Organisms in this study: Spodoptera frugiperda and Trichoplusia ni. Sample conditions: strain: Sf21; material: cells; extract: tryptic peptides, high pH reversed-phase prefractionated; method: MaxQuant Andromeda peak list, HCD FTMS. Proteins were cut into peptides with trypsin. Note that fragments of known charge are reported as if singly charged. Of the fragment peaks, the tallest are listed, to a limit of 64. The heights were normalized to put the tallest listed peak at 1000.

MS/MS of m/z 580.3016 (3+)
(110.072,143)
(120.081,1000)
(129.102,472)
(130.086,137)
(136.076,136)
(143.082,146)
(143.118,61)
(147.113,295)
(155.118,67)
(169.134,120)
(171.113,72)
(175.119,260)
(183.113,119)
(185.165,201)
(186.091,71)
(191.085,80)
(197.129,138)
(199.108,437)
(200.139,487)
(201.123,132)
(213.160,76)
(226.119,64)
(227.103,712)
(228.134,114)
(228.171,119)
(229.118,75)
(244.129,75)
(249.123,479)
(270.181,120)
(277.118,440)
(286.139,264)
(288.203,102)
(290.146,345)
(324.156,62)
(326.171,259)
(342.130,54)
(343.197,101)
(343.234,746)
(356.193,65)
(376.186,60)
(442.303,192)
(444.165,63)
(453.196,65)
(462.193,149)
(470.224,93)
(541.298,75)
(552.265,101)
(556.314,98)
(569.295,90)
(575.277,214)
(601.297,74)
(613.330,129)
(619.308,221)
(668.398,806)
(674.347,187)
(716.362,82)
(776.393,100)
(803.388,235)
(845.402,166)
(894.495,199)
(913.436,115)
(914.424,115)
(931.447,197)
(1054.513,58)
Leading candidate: FEVKDPEPEPEVPVK
Assignment confidence: secure, 99%
Other candidates: -
Mods: none; Share of listed intensity explained: 49%; Cleavages seen: 9 of 14; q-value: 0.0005; Observed mass: 1737.883 Da
Fragment ions:
(110.072,143) <none>
(120.081,1000) <imm F>
(129.102,472) <y1-18>
(130.086,137) <y1-17>
(136.076,136) <none>
(143.082,146) <none>
(143.118,61) <none>
(147.113,295) <y1>
(155.118,67) <none>
(169.134,120) <none>
(171.113,72) <none>
(175.119,260) <none>
(183.113,119) <none>
(185.165,201) <none>
(186.091,71) <none>
(191.085,80) <none>
(197.129,138) <none>
(199.108,437) <none>
(200.139,487) <none>
(201.123,132) <none>
(213.160,76) <none>
(226.119,64) <none>
(227.103,712) <none>
(228.134,114) <none>
(228.171,119) <y2-18>
(229.118,75) <none>
(244.129,75) <b4-17^2+>
(249.123,479) <a2>
(270.181,120) <none>
(277.118,440) <b2>
(286.139,264) <none>
(288.203,102) <none>
(290.146,345) <none>
(324.156,62) <internal PEP>
(326.171,259) <internal PEV>
(342.130,54) <internal DPE>
(343.197,101) <internal VKD>
(343.234,746) <y3>
(356.193,65) <none>
(376.186,60) <b3>
(442.303,192) <y4>
(444.165,63) <none>
(453.196,65) <internal PEPE>
(462.193,149) <none>
(470.224,93) <internal KDPE>
(541.298,75) <none>
(552.265,101) <internal PEPEV>
(556.314,98) <none>
(569.295,90) <none>
(575.277,214) <none>
(601.297,74) <b5-18>
(613.330,129) <none>
(619.308,221) <b5>
(668.398,806) <y6>
(674.347,187) <none>
(716.362,82) <b6>
(776.393,100) <none>
(803.388,235) <none>
(845.402,166) <b7>
(894.495,199) <y8>
(913.436,115) <none>
(914.424,115) <none>
(931.447,197) <none>
(1054.513,58) <none>